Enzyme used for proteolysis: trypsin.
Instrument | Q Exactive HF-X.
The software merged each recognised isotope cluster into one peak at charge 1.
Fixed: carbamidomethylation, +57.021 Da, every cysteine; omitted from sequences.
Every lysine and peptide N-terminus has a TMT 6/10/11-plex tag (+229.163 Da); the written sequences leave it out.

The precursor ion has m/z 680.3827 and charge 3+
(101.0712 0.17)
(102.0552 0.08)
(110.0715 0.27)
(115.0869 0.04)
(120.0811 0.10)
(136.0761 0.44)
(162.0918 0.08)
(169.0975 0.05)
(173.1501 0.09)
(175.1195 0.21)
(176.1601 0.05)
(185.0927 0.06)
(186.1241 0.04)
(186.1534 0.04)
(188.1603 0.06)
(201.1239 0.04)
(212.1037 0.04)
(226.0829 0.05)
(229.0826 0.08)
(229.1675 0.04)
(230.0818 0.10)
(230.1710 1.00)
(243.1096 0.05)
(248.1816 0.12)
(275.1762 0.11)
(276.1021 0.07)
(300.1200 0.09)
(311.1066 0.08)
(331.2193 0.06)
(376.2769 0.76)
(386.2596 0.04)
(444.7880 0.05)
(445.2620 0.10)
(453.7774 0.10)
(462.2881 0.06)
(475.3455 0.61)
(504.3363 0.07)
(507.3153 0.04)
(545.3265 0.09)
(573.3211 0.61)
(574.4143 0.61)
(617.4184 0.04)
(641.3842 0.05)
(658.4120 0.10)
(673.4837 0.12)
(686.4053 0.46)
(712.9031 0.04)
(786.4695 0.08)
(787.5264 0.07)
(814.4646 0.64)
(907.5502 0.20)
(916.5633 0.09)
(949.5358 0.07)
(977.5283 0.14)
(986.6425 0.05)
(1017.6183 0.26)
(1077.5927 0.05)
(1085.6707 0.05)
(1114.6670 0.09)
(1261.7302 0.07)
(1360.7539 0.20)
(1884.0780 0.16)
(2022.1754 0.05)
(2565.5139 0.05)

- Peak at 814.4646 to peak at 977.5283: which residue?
  A gap of 163.0637 fits tyrosine (Y), residue mass 163.0633.

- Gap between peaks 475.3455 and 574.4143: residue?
  The peaks are 99.0688 apart, matching valine (V) with residue mass 99.0684.

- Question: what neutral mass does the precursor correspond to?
  2038.126 Da. Working: subtract the proton mass 1.00728 from the m/z, then multiply by 3.

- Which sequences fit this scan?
  TNQLQYM[Oxidation]QNVVVK (99%)

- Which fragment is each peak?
  101.07 = immonium Q, 136.08 = immonium Y, 230.17 = cleaved tag, 243.11 = int(NQ), 276.10 = int(M[Oxidation]Q), 311.11 = int(YM[Oxidation]), 331.22 = b1, 376.28 = y1, 445.26 = b2, 475.35 = y2, 545.33 = a3, 573.32 = b3, 574.41 = y3, 658.41 = a4, 673.48 = y4, 686.41 = b4, 786.47 = a5, 787.53 = y5, 814.46 = b5, 949.54 = a6, 977.53 = b6

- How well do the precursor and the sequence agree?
  The theoretical value, m/z 680.3835, yields a relative error of -1.2 ppm.

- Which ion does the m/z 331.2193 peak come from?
  m/z 331.2193: b1, the first residue (T), charge 1+.